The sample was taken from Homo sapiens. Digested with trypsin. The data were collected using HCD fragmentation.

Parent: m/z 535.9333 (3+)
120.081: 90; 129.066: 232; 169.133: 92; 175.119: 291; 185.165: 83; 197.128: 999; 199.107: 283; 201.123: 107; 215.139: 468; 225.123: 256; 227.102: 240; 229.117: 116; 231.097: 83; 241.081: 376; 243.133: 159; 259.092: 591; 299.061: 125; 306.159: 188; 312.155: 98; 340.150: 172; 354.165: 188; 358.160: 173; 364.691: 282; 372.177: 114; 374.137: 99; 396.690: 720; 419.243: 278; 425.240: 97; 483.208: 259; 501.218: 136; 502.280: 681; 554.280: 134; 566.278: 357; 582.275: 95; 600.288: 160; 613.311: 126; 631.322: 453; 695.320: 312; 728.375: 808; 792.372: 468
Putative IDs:
- EIEEVLTPEM[Oxidation]LMR | firm
Mods: oxidation on M10; Molecular formula: C68H116N16O24S2; Explained intensity: 81%; Cleavages seen: 10 of 12; From protein: Kallistatin (SERPINA4, P29622); Organism: Homo sapiens; Measured neutral mass: 1604.778 Da; Order not fixed by the main ion series: E1-I2, L6-T7
Fragment ions:
120.081: 90 "unknown"; 129.066: 232 "unknown"; 169.133: 92 "unknown"; 175.119: 291 "y1"; 185.165: 83 "unknown"; 197.128: 999 "unknown"; 199.107: 283 "int. TP"; 201.123: 107 "int. EV-28"; 215.139: 468 "a2"; 225.123: 256 "b2-18"; 227.102: 240 "int. PE"; 229.117: 116 "int. EV"; 231.097: 83 "int. EE-28"; 241.081: 376 "int. EE-18"; 243.133: 159 "b2"; 259.092: 591 "int. EE"; 299.061: 125 "unknown"; 306.159: 188 "y2"; 312.155: 98 "unknown"; 340.150: 172 "int. EEV-18"; 354.165: 188 "b3-18"; 358.160: 173 "int. EEV"; 364.691: 282 "y6-64(2+)"; 372.177: 114 "b3"; 374.137: 99 "int. PEM[Oxidation]"; 396.690: 720 "y6(2+)"; 419.243: 278 "y3"; 425.240: 97 "unknown"; 483.208: 259 "b4-18"; 501.218: 136 "b4"; 502.280: 681 "y4-64"; 554.280: 134 "unknown"; 566.278: 357 "y4"; 582.275: 95 "b5-18"; 600.288: 160 "b5"; 613.311: 126 "unknown"; 631.322: 453 "y5-64"; 695.320: 312 "y5"; 728.375: 808 "y6-64"; 792.372: 468 "y6"